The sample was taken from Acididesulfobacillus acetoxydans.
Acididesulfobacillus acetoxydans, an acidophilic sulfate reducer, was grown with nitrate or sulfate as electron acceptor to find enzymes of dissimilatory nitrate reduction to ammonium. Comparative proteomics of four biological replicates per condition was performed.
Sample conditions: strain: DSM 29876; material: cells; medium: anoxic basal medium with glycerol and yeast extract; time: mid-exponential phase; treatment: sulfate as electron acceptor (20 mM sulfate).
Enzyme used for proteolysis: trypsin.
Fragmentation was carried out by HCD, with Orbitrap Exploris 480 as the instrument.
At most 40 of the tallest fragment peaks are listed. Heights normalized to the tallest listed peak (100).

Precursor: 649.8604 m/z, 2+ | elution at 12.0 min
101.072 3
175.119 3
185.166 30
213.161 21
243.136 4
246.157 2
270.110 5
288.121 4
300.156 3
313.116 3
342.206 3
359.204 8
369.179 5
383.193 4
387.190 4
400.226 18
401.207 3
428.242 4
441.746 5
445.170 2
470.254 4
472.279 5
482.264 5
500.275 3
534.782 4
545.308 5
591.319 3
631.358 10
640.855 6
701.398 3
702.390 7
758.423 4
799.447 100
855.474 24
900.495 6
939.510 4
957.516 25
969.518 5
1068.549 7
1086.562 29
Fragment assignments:
  175.119 y1 +R
  246.157 y2 +A
  631.358 y6
  702.390 y7 +A
  799.447 y8 +P
  400.226 y8 2+
  900.495 y9 +T
  957.516 y10 +G
  1086.562 y11 +E
  213.161 b2 +VL
  342.206 b3 +E
  500.275 b5 +GT
  441.746 y9-H2O 2+
  939.510 y10-H2O
  470.254 y10-H2O 2+
  1068.549 y11-H2O
  534.782 y11-H2O 2+
  591.319 y12-H2O 2+
  482.264 b5-H2O
  185.166 a2
  472.279 a5
  640.855 precursor-H2O 2+
  243.136 internal LE
  270.110 internal EGT-H2O
  288.121 internal EGT
  300.156 internal LEG
  401.207 internal LEGT
  101.072 immonium Q
Sequence: VLEGTPAGQTVAR (prob. 99%)
Modifications: none; Error: +5.6 ppm; Bond coverage: 8 of 12; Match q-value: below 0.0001; Protein: Mitochondrial-processing peptidase subunit beta (DEACI_0968, A0A8S0W9E5); Precursor neutral mass: 1297.706 Da
Apparently also in the isolation window: DSQNPGGVSVPSR [z=2] - y3 359.204, b4 445.170, y5 545.308, y7 701.398, y8 758.423, y9 855.474, y10 969.518